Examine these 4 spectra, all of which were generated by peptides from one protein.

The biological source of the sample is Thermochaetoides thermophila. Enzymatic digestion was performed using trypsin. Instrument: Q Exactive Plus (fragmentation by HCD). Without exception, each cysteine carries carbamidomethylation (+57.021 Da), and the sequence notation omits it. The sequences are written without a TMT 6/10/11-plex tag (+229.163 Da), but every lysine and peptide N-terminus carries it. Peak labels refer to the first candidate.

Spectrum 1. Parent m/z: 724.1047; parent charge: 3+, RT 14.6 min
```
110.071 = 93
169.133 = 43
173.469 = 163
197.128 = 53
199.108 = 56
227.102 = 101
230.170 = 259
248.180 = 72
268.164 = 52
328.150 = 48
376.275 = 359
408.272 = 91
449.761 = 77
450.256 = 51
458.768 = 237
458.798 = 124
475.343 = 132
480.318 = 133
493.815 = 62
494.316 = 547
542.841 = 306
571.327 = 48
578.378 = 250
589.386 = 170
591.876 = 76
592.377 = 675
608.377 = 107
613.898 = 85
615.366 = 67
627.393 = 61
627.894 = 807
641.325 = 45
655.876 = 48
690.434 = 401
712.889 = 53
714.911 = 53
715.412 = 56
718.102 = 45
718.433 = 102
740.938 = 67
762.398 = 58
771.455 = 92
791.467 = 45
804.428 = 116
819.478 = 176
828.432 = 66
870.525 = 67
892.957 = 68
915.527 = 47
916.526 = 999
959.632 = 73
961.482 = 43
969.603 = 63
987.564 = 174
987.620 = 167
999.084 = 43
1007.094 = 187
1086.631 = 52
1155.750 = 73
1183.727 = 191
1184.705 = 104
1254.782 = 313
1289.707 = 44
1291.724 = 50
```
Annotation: 169.133 internal-PV-CO, 197.128 internal-PV, 199.108 internal-PE-CO, 227.102 internal-PE, 230.170 cleaved tag, 268.164 internal-APV, 328.150 internal-PET, 376.275 y1, 408.272 b3 2+, 449.761 y6-H2O 2+, 450.256 y6-NH3 2+, 458.768 y6 2+, 458.798 b4 2+, 475.343 y2, 494.316 b5 2+, 542.841 b6 2+, 589.386 y3, 592.377 b7 2+, 627.894 b8 2+, 690.434 y4, 718.102 p-H2O 3+, 718.433 p-NH3 3+, 740.938 b10 2+, 791.467 b11 2+, 819.478 y5, 916.526 y6, 959.632 a5, 969.603 b5-H2O, 987.564 y7, 987.620 b5, 1086.631 y8, 1254.782 b8
Candidates:
1. VKETAPVAPETNVK (confidence 99%)

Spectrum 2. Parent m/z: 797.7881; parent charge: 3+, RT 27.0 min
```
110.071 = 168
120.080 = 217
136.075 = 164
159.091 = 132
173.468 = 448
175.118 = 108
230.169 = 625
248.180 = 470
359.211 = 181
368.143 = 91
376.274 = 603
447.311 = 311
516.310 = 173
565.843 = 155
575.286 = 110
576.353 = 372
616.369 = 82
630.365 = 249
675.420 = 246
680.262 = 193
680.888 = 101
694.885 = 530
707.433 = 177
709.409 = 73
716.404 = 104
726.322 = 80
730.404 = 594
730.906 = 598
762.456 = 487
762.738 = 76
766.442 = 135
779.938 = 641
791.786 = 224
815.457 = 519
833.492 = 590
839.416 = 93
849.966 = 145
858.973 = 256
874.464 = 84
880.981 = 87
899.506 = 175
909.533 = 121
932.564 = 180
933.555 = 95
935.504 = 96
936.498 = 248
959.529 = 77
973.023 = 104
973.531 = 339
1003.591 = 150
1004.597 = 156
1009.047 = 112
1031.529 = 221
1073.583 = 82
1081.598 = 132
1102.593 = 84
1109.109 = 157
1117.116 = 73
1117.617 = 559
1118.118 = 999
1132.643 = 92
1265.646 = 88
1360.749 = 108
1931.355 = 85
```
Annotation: 230.169 cleaved tag, 359.211 b1, 376.274 y1, 447.311 y2, 516.310 b5 2+, 565.843 b6 2+, 575.286 b3, 576.353 y3, 630.365 b7 2+, 675.420 y4, 694.885 b8 2+, 730.404 b9 2+, 730.906 b9 2+ iso1, 762.456 y5, 779.938 b10 2+, 791.786 p-H2O 3+, 815.457 b11 2+, 833.492 y6, 849.966 b12-H2O 2+, 858.973 b12 2+, 899.506 b13-H2O 2+, 932.564 y7, 973.023 b14 2+, 1003.591 y8, 1004.597 y8 iso1, 1132.643 y9, 1360.749 y11
Candidates:
1. ESEVKVEEAVASVEAK (confidence 99%)

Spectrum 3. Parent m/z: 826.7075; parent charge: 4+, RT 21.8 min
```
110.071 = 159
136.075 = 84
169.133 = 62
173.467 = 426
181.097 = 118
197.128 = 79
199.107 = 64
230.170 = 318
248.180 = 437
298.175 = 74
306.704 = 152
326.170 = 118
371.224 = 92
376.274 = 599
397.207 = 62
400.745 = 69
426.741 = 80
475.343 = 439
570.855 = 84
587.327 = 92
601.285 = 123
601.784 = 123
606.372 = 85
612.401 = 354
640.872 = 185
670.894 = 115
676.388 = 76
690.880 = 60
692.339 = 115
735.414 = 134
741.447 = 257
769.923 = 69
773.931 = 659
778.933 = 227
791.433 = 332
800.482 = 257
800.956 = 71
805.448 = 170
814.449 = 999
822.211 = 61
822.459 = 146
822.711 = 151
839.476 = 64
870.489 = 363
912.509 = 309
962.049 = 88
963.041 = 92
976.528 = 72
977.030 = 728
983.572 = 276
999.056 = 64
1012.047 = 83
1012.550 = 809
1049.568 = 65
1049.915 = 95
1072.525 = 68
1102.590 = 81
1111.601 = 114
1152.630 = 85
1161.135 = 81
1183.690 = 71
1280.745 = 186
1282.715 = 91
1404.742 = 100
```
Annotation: 110.071 immonium H, 169.133 internal-PV-CO, 181.097 internal-PT-H2O, 197.128 internal-PV, 199.107 internal-PT, 230.170 cleaved tag, 298.175 internal-PTV, 306.704 y3 2+, 326.170 internal-EPV, 371.224 y4 2+, 376.274 y1, 397.207 internal-APVE, 426.741 y5-H2O 2+, 475.343 y2, 570.855 b6 2+, 587.327 b3, 606.372 b7 2+, 612.401 y3, 640.872 y9 2+, 670.894 b8 2+, 676.388 y10 2+, 735.414 b9 2+, 741.447 y4, 769.923 b10-H2O 2+, 778.933 b10 2+, 805.448 b11-H2O 2+, 814.449 b11 2+, 822.211 p-H2O 4+, 822.459 p-NH3 4+, 822.711 p-NH3 4+ iso1, 870.489 y5, 912.509 b13 2+, 977.030 b14 2+, 983.572 y6, 1012.550 b15 2+, 1102.590 b17-H2O 2+, 1111.601 b17 2+, 1152.630 b18-NH3 2+, 1161.135 b18 2+, 1183.690 y8, 1280.745 y9
Candidates:
1. VEEPVKAEESAPVEAPTVIEEHVK (confidence 99%)

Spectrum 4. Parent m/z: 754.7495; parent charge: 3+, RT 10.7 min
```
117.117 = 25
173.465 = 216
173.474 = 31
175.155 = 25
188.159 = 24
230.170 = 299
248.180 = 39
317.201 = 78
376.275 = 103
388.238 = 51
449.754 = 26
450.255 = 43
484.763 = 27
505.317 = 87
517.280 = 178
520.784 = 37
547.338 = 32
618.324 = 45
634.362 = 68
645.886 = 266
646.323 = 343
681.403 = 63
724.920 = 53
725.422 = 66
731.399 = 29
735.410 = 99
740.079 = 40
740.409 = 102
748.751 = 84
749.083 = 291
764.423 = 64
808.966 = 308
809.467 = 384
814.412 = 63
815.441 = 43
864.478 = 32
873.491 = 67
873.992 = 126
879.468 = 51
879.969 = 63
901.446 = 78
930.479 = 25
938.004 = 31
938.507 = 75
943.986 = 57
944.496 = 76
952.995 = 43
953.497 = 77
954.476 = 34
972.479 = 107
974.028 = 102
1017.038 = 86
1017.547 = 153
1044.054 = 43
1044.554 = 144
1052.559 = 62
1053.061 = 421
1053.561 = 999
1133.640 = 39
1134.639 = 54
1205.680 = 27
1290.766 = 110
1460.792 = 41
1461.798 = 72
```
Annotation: 230.170 cleaved tag, 317.201 b1, 376.275 y1, 388.238 b2, 505.317 y2, 517.280 b3, 618.324 a4, 634.362 y3, 645.886 y7 2+, 646.323 b4, 681.403 y8 2+, 724.920 y9 2+, 725.422 y9 2+ iso1, 735.410 y4, 748.751 p-H2O 3+, 749.083 p-NH3 3+, 764.423 b11 2+, 808.966 y11 2+, 809.467 y11 2+ iso1, 814.412 b6, 864.478 y12-H2O 2+, 873.491 y12 2+, 873.992 y12 2+ iso1, 879.468 b13 2+, 879.969 b13 2+ iso1, 901.446 b7, 938.004 y13 2+, 943.986 b14 2+, 954.476 b8-H2O, 972.479 b8, 1290.766 y7
Candidates:
1. SAEEPASAPTKTEEK (confidence 99%)

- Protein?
  Uncharacterized protein (CTHT_0052820, G0SDS5, Chaetomium thermophilum).